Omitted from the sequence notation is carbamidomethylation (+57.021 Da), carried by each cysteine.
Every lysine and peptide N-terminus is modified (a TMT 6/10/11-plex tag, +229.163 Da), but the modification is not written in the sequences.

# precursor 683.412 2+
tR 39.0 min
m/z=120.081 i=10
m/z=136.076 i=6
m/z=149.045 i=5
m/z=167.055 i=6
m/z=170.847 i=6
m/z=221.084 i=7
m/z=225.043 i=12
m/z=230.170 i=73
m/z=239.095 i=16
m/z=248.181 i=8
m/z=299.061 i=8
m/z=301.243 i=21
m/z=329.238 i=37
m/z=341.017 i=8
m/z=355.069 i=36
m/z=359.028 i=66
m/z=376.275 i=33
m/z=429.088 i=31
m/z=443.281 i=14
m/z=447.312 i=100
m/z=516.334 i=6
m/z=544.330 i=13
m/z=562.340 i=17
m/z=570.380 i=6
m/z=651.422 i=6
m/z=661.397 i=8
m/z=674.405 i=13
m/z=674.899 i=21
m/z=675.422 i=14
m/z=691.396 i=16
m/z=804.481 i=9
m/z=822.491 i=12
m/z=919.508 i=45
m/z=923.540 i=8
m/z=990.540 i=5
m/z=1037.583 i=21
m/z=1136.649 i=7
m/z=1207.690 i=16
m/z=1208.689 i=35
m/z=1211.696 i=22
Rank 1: VNTFLDAK
Est. probability: 0.99
Mods: only the fixed ones
Formula: C57[13C]8H106N12[15N]2O17
Bonds covered: 7 of 7
Source protein: Flagellar brake protein (DQK91_12635, A0A6P1ZF09)
Order not shown by the fragments: none
Interpreted peaks: 120.081 -> immonium F, 230.170 -> intact tag, 301.243 -> a1, 329.238 -> b1, 376.275 -> y1, 443.281 -> b2, 447.312 -> y2, 516.334 -> a3, 544.330 -> b3, 562.340 -> y3, 674.405 -> p-H2O++, 674.899 -> p-NH3++, 675.422 -> y4, 691.396 -> b4, 804.481 -> b5, 822.491 -> y5, 919.508 -> b6, 923.540 -> y6, 990.540 -> b7, 1037.583 -> y7

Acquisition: The sample was obtained from Oceanidesulfovibrio marinus. Sample details: run type: fraction series; strain: CS1; material: cells. The digestion used trypsin. The instrument in this experiment was Q Exactive Plus; ions were fragmented by HCD.